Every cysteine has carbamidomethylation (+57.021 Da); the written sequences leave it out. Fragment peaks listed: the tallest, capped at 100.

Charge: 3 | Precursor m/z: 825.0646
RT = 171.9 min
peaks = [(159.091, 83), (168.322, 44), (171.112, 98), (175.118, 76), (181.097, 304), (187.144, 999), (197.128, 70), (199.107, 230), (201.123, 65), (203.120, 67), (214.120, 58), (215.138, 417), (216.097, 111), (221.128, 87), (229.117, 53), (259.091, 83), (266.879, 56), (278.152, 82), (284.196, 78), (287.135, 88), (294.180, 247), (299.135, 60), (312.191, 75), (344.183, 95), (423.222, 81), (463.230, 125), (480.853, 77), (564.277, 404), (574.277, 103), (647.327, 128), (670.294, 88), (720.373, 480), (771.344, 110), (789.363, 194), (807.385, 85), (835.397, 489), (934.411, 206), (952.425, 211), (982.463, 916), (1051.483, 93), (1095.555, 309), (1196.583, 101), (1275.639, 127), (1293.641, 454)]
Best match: TLEETGGTYVEPTIFDGVTNAMK
Estimated confidence: high, 99%
Next best: none close
Elemental formula: C108H169N25O39S
Explained intensity: 90%
Bond coverage: 15 of 22
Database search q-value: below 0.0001
Precursor neutral mass: 2472.172 Da
Order not shown by the fragments: T1-L2, E4-T5, G6-T8, G17-V18, N20-A21, M22-K23
Marked peaks:
- 171.11: int(PT-CO)
- 181.10: int(PT-H2O)
- 187.14: a2
- 197.13: b2-H2O
- 199.11: int(PT)
- 201.12: int(VT)
- 215.14: b2
- 216.10: int(TN)
- 229.12: int(VE)
- 259.09: int(EE)
- 278.15: y2
- 287.14: int(TNA)
- 294.18: int(PTI-H2O)
- 312.19: int(PTI)
- 344.18: b3
- 463.23: y4
- 564.28: y5
- 574.28: b5
- 647.33: y12 2+
- 670.29: b7-H2O
- 720.37: y7
- 771.34: b8-H2O
- 789.36: b8
- 835.40: y8
- 934.41: b9-H2O
- 952.43: b9
- 982.46: y9
- 1051.48: b10
- 1095.56: y10
- 1196.58: y11
- 1275.64: y12-H2O
- 1293.64: y12

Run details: The origin of the sample is Pseudomonas aeruginosa PAO1. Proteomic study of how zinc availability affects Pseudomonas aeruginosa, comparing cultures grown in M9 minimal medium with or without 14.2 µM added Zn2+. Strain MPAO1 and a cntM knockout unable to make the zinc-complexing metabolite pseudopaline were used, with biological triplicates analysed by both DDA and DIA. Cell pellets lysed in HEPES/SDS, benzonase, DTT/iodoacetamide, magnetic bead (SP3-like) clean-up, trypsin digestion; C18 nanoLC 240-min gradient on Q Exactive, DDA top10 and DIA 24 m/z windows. Recorded for this sample: material: cells; medium: M9 minimal medium; time: 16 h (mid-log phase). Proteins were proteolysed with trypsin. The instrument in this experiment was Q Exactive.